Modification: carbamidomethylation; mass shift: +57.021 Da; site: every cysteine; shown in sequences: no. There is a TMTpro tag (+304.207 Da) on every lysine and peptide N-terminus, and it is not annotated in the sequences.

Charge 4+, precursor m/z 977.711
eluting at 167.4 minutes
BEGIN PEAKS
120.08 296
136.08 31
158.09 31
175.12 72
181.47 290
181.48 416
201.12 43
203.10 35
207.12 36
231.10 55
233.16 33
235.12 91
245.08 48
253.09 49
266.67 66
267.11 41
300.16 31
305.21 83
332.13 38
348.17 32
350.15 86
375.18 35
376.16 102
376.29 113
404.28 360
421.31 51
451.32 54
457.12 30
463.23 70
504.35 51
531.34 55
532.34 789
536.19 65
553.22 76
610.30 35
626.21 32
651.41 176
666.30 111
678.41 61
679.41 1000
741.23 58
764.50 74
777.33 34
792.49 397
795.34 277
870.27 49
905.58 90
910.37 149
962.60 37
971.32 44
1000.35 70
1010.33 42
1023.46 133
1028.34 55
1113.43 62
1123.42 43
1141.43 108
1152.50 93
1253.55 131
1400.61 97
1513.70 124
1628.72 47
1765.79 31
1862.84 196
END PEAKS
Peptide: VQFILGTEDDDEEHIPHDLFTELDEICW[Dioxidation]R
ID confidence: uncertain, 45%
Other possibilities: VQFILGTEDDDEEHLPHDLFTELDEICW[Dioxidation]R (uncertain, 45%)
Observed mass: 3906.815 Da
What each peak is for the first candidate: {"120.08": "immonium F", "158.09": "y(1)-NH3", "175.12": "y(1)", "203.10": "internal-TE-CO", "207.12": "internal-PH-CO", "231.10": "internal-TE", "235.12": "internal-PH", "245.08": "internal-ED", "253.09": "internal-HD", "267.11": "internal-EH", "305.21": "tag ion", "350.15": "internal-PHD", "375.18": "y(2)-H2O", "376.16": "y(2)-NH3", "376.29": "a(1)", "404.28": "b(1)", "463.23": "internal-IPHD", "504.35": "a(2)", "532.34": "b(2)", "536.19": "y(3)-NH3", "553.22": "y(3)", "610.30": "internal-PHDLF", "651.41": "a(3)", "666.30": "y(4)", "679.41": "b(3)", "764.50": "a(4)", "777.33": "y(5)-H2O", "792.49": "b(4)", "795.34": "y(5)", "905.58": "b(5)", "910.37": "y(6)", "962.60": "b(6)", "1023.46": "y(7)", "1152.50": "y(8)", "1253.55": "y(9)", "1400.61": "y(10)", "1513.70": "y(11)", "1628.72": "y(12)", "1765.79": "y(13)", "1862.84": "y(14)"}

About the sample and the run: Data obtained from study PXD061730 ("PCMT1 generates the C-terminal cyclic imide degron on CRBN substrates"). Species listed for the study: Homo sapiens and Mus musculus. Sample conditions: run type: fraction series; material: hippocampus; tmt channels: wild type and Crbn knockout mice (4 each); fraction: 7. Digestion enzyme: trypsin. Spectra from Orbitrap Eclipse, fragmentation method HCD.